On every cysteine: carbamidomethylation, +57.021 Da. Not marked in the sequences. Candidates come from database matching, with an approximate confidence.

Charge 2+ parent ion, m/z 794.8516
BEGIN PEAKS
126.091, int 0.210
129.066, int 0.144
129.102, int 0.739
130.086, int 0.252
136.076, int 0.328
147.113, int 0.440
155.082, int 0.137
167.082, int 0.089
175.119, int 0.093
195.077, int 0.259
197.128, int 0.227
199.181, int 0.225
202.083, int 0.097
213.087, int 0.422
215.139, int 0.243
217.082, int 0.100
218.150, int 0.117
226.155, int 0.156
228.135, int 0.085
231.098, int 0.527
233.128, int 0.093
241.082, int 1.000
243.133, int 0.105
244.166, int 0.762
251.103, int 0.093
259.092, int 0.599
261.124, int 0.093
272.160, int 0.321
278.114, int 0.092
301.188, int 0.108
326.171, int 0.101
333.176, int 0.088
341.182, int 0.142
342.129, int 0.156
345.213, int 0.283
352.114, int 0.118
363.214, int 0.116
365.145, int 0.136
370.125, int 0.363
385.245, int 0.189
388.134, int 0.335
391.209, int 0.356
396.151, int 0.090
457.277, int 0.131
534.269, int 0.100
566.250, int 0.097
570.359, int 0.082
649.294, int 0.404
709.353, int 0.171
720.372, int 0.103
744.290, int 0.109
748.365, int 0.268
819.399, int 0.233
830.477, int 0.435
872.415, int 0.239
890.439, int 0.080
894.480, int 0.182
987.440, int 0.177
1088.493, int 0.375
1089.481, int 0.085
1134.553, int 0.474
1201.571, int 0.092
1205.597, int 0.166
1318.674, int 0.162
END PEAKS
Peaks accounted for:
  147.113 y1 +K
  244.166 y2 +P
  345.213 y3 +T
  709.353 y6 +SNY
  872.415 y7 +Y
  987.440 y8 +D
  1088.493 y9 +T
  1201.571 y10 +I
  259.092 b2 +EE
  388.134 b3 +E
  129.102 y1-H2O
  130.086 y1-NH3
  226.155 y2-H2O
  241.082 b2-H2O
  370.125 b3-H2O
  231.098 a2
  197.128 int IT-H2O
  202.083 int SN
  215.139 int IT
  217.082 int TD
  243.133 int EI
  251.103 int YS
  278.114 int NY
  365.145 int YSN
  136.076 imm(Y)
Putative peptide: EEEITDYSNYTPK
Match confidence: near certain, 99%
Molecular formula: C69H101N15O28
Calculated mass: 1587.6940 Da
Mass error: -3.4 ppm
Intensity explained: 54%
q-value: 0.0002
Protein match: Small ribosomal subunit protein uS2 (rpsB, Q73K75)
Location: 254-266
Observed mass: 1587.689 Da
Order not shown by the fragments: S8-Y10

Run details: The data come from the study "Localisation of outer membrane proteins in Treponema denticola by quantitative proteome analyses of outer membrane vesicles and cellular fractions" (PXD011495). Sample from Treponema denticola ATCC 35405. Recorded for this sample: strain: ATCC 35405. Proteolytic enzyme: trypsin. The measurements were made on Q Exactive.